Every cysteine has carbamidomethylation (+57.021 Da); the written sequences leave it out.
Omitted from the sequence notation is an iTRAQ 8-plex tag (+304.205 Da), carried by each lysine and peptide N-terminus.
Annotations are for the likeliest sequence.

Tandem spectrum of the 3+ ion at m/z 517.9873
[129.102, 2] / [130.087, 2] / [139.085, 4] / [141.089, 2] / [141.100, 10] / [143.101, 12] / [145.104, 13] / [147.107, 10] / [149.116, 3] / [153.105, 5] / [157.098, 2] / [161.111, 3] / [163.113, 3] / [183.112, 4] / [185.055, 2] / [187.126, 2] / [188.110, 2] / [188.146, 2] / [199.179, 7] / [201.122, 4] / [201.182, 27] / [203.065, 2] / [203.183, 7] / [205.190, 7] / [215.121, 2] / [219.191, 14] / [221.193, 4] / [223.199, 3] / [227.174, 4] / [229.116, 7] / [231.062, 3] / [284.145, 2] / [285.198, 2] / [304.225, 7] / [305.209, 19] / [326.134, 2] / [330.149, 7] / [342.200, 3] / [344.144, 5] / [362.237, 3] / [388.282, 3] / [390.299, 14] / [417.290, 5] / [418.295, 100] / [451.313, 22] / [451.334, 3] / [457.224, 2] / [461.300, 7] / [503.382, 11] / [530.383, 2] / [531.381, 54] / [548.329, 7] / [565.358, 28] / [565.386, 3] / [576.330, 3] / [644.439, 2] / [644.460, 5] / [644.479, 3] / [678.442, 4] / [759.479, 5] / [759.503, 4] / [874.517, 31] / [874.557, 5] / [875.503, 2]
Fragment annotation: internal-LL-CO at 199.179; internal-LD-CO at 201.122; internal-DD-CO at 203.065; internal-LL at 227.174; internal-LD at 229.116; internal-DD at 231.062; whole tag at 305.209; internal-LLD at 342.200; internal-LDD at 344.144; a1 at 390.299; b1 at 418.295; y1 at 451.313; internal-LLDD at 457.224; a2 at 503.382; b2 at 531.381; y2-NH3 at 548.329; y2 at 565.358; b3 at 644.460; y3 at 678.442; b4 at 759.503; b5 at 874.517
Shortlist:
- LLLDDLNK - 99%
Formula: C56[13C]14H122N16[15N]2O20 | Monoisotopic mass: 1550.9493 Da | Backbone bonds with an ion: 7 of 7 | Neutral mass: 1550.940 Da | Order taken from the database: none

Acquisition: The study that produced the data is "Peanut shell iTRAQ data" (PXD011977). The sample derives from Arachis hypogaea. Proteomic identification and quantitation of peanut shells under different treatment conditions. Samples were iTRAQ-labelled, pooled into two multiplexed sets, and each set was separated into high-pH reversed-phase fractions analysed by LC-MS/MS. Experimental condition: run type: fraction series; material: shell; extract: high-pH reversed-phase peptide fraction; itraq channels: mixed treatment conditions. Proteins were subjected to digestion with trypsin. Measurements were performed with TripleTOF 5600 as the instrument.